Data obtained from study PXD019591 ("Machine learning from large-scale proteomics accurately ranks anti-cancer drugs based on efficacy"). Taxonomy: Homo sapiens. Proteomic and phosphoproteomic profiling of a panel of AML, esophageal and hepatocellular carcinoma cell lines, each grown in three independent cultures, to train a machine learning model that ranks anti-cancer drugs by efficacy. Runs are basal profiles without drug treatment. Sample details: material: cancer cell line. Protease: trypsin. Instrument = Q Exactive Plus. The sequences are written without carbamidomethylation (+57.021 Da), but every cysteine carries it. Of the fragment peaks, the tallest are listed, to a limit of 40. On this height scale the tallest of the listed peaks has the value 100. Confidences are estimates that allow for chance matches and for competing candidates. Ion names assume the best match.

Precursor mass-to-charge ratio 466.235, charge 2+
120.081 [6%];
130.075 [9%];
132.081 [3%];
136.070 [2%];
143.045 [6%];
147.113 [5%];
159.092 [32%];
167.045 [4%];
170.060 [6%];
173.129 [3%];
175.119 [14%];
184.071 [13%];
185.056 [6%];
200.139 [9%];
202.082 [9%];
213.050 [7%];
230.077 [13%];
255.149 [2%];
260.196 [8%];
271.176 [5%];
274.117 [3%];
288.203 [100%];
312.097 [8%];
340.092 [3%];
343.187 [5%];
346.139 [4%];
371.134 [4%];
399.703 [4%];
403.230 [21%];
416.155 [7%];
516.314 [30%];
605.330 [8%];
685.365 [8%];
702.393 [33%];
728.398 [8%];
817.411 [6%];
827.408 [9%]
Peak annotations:
m/z 159.092: W immonium
m/z 175.119: y1+
m/z 202.082: a2+
m/z 213.050: b2-NH3+
m/z 230.077: b2+
m/z 271.176: y2-NH3+
m/z 288.203: y2+
m/z 343.187: y5-NH3++
m/z 403.230: y3+
m/z 416.155: b3+
m/z 516.314: y4+
m/z 685.365: y5-NH3+
m/z 702.393: y5+
Leading candidate: NDWLDLR, 0.99
Monoisotopic mass: 930.4559 Da | Share of listed intensity explained: 67% | Cleavages seen: 5 of 6 | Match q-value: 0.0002 | From protein: WD repeat-containing protein 74 (WDR74, Q6RFH5) | Protein's organism: Homo sapiens | Observed mass: 930.455 Da